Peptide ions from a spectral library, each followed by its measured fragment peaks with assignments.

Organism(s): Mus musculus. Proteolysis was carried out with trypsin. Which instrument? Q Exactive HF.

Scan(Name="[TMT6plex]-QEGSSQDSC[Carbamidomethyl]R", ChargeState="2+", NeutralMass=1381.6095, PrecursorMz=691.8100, mz=np.array([105.066,110.072,112.088,115.087,116.071,133.043,158.092,173.150,175.119,176.160,186.153,188.160,216.098,230.170,248.070,302.561,318.123,330.234,358.229,405.155,422.182,459.277,487.272,520.183,537.211,544.293,548.301,603.329,631.326,718.360,846.415,896.355,961.443,1025.401,1153.459,1210.479,1224.491,1225.497,1227.504,1228.500]), rel_int=np.array([11,17,18,5,5,16,20,11,63,5,8,5,5,72,14,8,22,23,36,6,100,9,28,6,5,17,10,11,20,18,9,23,30,21,5,12,16,23,32,41]), label=["","","immonium R-NH3","","","immonium C(cam)","y1-NH3","","y1","","","","SQ internal","whole tag","SC[Carbamidomethyl] internal","","y2-NH3","a1","b1","y3-NH3","y3","a2","b2","y4-NH3","y4","b3","","a4","b4","b5","b6","y8","b7","y9","","","","","",""])
How sure: very likely, 90%

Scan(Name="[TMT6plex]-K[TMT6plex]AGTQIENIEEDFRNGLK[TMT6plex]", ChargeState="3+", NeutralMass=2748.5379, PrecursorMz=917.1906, mz=np.array([101.072,110.072,120.081,136.076,138.055,173.150,175.119,188.160,230.170,270.109,376.276,472.801,482.301,489.361,546.382,559.434,576.393,587.429,593.864,639.357,650.886,658.466,660.425,675.461,707.290,789.473,806.358,807.472,808.475,875.378,893.389,944.597,946.572,963.594,1056.457,1057.453,1186.718,1288.203,1296.715,1786.961]), rel_int=np.array([8,13,13,30,11,8,8,8,100,11,49,18,55,11,17,10,16,26,18,7,22,7,16,8,7,8,7,7,9,12,9,11,7,24,9,10,7,7,20,8]), label=["immonium Q","","immonium F","","","","","","whole tag","","y1","b5^2+","y6^2+","y2","y3","a1","","b1","b7^2+","","b8^2+","b2","y4","","","","","","","","","b5","y6-NH3","y6","","","b7","","","b12"])
How sure: near certain, 99%